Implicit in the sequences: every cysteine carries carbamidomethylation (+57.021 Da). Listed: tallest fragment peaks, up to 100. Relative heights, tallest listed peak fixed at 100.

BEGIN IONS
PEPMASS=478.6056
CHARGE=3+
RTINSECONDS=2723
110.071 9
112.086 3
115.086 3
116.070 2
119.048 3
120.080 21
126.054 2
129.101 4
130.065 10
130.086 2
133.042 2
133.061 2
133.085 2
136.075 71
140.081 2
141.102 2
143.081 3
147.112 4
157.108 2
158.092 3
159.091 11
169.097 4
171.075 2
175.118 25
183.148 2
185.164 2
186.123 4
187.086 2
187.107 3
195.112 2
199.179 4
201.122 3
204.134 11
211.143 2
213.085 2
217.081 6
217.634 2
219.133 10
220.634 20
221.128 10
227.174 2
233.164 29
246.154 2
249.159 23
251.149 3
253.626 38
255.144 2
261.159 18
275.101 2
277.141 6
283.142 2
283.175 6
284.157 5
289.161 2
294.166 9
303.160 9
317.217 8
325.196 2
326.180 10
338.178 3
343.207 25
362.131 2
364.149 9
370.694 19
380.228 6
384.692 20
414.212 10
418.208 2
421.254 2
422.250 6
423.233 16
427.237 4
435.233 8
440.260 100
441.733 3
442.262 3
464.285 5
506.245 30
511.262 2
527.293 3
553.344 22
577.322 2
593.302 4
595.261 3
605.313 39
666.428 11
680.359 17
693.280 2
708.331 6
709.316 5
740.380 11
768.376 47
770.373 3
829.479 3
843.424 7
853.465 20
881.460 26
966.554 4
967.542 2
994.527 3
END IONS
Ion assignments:
y1 +R	175.12
y2 +A	246.15
y3 +P	343.21
y4 +P	440.26
y4²⁺	220.63
y5 +L	553.34
y6 +L	666.43
b2 +HR	294.17
b4 +PD	506.25
b4²⁺	253.63
b5 +V	605.31
b5²⁺	303.16
b6 +Y	768.38
b6²⁺	384.69
b7 +L	881.46
y1-H2O	157.11
y1-NH3	158.09
y3-H2O	325.20
y3-NH3	326.18
y4-H2O	422.25
y4-NH3	423.23
b2-NH3	277.14
b3-H2O²⁺	187.11
a5	577.32
a6	740.38
a7	853.47
int(PA-CO)	141.10
int(PA)	169.10
int(LP-CO)	183.15
int(PP)	195.11
int(LL-CO)	199.18
int(LP)	211.14
int(PD)	213.09
int(LL)	227.17
Imm-H	110.07
Imm-R-NH3	112.09
Imm-Y	136.08
Suggested sequence: HRPDVYLLPPAR (confident, 99%)
PTMs: none | Formula: C66H104N20O16 | Theoretical neutral mass: 1432.7939 Da | Matched intensity: 63% | Bonds covered: 9 of 11 | Observed mass: 1432.795 Da | Peptide ends: one end was not made by the enzyme

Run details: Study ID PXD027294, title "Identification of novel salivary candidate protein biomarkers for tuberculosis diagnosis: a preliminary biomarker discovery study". Organism of origin: Homo sapiens. Sample conditions: material: saliva. Proteins were proteolysed with trypsin. Spectra were recorded on Q Exactive using HCD fragmentation.